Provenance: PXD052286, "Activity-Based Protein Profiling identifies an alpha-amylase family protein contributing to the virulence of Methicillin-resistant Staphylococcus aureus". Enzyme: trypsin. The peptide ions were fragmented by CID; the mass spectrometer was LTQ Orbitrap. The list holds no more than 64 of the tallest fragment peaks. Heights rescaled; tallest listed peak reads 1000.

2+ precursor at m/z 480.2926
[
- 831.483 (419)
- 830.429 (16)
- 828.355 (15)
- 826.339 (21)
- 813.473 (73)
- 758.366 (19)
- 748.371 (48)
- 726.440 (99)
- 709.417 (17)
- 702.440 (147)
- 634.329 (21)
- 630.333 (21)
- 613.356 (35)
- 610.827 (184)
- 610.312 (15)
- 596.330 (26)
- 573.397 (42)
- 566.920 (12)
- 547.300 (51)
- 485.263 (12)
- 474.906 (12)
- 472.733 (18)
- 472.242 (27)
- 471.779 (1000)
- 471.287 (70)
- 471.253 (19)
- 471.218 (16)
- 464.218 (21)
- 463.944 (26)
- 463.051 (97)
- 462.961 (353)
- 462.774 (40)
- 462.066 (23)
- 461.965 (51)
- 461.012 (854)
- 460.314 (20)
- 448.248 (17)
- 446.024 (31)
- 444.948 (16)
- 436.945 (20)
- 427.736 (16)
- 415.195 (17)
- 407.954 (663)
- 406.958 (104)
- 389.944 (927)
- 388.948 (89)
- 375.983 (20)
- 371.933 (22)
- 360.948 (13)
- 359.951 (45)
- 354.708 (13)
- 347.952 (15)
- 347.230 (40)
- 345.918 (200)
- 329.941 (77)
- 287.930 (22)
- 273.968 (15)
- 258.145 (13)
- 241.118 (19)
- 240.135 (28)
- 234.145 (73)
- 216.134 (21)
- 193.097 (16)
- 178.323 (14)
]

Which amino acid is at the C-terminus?
Lysine (K).

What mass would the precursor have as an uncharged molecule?
Taking the proton mass 1.00728 off the m/z and then multiplying by 2 gives 958.571 Da.

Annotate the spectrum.
216.134 -> y2-H2O | 234.145 -> y2 | 240.135 -> b2-H2O | 241.118 -> b2-NH3 | 258.145 -> b2 | 347.230 -> y3 | 460.314 -> y4 | 471.287 -> p-H2O++ | 471.779 -> p-NH3++ | 485.263 -> internal EELL | 573.397 -> y5 | 596.330 -> b5-NH3 | 613.356 -> b5 | 702.440 -> y6 | 709.417 -> b6-NH3 | 726.440 -> b6 | 813.473 -> b7 | 831.483 -> y7

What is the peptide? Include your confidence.
1) KEELLISK, probability 99%

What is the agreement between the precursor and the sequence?
Expected m/z 480.2922; deviation +0.8 ppm.